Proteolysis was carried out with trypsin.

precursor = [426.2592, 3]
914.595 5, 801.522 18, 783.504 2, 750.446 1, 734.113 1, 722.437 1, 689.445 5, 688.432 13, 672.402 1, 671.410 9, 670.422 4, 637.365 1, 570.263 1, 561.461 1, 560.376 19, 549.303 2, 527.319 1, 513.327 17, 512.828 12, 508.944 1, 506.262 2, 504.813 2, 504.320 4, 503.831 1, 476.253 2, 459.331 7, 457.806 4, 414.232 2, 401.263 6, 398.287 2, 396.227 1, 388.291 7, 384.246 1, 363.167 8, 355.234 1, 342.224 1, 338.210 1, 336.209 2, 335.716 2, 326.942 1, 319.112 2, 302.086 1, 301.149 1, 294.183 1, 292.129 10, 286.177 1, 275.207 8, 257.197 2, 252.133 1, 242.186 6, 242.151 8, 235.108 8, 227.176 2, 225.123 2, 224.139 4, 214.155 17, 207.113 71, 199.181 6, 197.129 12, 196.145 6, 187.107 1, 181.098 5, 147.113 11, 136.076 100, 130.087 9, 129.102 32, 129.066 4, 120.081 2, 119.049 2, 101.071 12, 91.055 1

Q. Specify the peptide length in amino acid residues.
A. Number of residues: 11.

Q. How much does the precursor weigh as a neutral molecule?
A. By the relation M = (m/z − 1.00728) × 3, M is 1275.756 Da.

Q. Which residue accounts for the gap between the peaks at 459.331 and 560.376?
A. The step is 101.045; threonine (T) has residue mass 101.048 and matches it.

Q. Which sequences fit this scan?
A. {"AYQILQTALKK": "99%"}

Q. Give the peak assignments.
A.
- imm Q, 101.071
- y1-H2O+, 129.102
- y1-NH3+, 130.087
- imm Y, 136.076
- y1+, 147.113
- internal IL-CO, 199.181
- a2+, 207.113
- internal QI-CO, 214.155
- internal IL, 227.176
- b2+, 235.108
- internal QI, 242.151
- internal LK, 242.186
- y2-H2O+, 257.197
- y2+, 275.207
- internal TAL, 286.177
- internal YQ, 292.129
- internal QTA, 301.149
- y6-H2O++, 335.716
- y6-NH3++, 336.209
- internal QIL, 355.234
- b3+, 363.167
- y3+, 388.291
- y7++, 401.263
- internal LQTA, 414.232
- y8++, 457.806
- y4+, 459.331
- b4+, 476.253
- y9-H2O++, 512.828
- y9-NH3++, 513.327
- y5+, 560.376
- y6-H2O+, 670.422
- y6-NH3+, 671.410
- y6+, 688.432
- y7-H2O+, 783.504
- y7+, 801.522
- y8+, 914.595

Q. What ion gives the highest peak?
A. The identity of the m/z 136.076 peak is imm Y: the immonium ion of tyrosine.

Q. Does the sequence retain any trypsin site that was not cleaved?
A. 1 missed, following K10.